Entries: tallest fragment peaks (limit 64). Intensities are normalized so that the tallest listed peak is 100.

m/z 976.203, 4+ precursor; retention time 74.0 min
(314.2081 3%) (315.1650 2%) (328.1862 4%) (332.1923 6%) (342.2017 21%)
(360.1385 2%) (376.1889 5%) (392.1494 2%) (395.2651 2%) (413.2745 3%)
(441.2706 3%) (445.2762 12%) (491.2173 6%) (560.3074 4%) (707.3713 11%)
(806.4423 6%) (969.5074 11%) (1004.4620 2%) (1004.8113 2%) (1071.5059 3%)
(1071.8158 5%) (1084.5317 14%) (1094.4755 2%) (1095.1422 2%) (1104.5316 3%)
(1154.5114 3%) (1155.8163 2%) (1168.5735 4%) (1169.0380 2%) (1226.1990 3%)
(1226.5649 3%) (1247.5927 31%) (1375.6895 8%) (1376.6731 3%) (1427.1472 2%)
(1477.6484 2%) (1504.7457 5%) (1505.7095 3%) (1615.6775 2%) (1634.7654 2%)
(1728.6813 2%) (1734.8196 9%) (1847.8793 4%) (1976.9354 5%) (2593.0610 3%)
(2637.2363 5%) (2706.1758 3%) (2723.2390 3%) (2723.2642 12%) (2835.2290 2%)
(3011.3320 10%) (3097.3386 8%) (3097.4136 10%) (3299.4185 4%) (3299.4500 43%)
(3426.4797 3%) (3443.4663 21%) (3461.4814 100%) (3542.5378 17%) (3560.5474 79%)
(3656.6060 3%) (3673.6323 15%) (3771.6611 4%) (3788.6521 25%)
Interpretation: unidentified

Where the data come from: Taxon: Sordaria macrospora. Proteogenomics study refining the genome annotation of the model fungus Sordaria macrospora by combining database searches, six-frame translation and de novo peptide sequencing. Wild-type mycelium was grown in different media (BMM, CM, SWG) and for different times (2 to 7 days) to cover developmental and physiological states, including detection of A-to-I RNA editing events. Conditions of this sample: strain: R19027 (wild type); genotype: wild type; genome: PRJNA391581; material: mycelium; time: 7 days; medium: BMM liquid medium; method: trypsin digestion, pH 8. Protease used: trypsin.